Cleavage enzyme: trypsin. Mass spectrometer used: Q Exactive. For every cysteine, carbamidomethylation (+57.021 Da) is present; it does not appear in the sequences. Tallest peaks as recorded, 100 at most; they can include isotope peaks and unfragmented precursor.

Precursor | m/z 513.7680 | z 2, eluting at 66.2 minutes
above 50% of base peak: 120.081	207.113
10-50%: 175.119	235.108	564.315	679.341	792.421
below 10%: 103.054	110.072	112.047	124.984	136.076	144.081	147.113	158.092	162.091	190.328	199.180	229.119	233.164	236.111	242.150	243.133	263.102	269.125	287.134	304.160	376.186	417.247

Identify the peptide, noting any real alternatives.
SFLDFLER - 99%

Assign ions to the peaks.
120.081 → Imm-F
158.092 → y1-NH3
175.119 → y1
207.113 → a2
229.119 → internal-LD
235.108 → b2
236.111 → b2 13C
243.133 → internal-LE
263.102 → internal-DF
287.134 → y2-NH3
304.160 → y2
376.186 → internal-FLD
417.247 → y3
564.315 → y4
679.341 → y5
792.421 → y6

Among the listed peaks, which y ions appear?
y1, y2, y3, y4, y5 and y6.